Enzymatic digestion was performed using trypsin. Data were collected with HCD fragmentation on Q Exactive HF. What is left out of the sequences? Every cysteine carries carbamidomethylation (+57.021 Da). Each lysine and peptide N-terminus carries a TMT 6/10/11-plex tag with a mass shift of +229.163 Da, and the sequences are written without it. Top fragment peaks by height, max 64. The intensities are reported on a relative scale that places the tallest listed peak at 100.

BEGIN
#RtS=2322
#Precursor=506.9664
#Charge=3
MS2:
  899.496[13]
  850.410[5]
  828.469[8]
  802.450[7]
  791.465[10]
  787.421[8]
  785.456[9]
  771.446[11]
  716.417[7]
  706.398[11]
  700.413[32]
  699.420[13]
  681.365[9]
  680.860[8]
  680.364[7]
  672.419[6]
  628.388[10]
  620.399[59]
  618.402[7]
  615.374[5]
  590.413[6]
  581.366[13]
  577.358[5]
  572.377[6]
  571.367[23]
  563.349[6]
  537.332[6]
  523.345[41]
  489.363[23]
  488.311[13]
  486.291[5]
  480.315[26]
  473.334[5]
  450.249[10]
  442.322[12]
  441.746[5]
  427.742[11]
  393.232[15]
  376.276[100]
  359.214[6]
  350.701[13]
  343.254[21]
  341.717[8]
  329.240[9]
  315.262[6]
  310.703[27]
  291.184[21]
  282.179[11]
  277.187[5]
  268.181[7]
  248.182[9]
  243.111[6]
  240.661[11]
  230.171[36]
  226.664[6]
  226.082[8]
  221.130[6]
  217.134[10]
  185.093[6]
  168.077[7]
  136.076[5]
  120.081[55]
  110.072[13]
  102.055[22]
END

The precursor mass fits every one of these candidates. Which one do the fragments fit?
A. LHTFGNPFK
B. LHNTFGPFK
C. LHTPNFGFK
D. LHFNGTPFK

Candidate A: LHTFGNPFK. Matched b and y ions per candidate: 14 for A, 9 for B, 7 for C and 9 for D.

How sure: 0.99
Annotated peaks:
* 376.276 = y1
* 523.345 = y2
* 620.399 = y3
* 310.703 = y3^2
* 791.465 = y5
* 343.254 = b1
* 480.315 = b2
* 240.661 = b2^2
* 581.366 = b3
* 291.184 = b3^2
* 785.456 = b5
* 393.232 = b5^2
* 899.496 = b6
* 450.249 = b6^2
* 359.214 = y4-17^2
* 563.349 = b3-18
* 282.179 = b3-18^2
* 315.262 = a1
* 110.072 = H immonium
* 120.081 = F immonium
* 230.171 = tag ion
Looks chimeric with: VLEGAETTLK (3+, m/z 506.98): b2 442.322, y2 489.363, b3 571.367, y3 590.413, b4 628.388, b6 828.469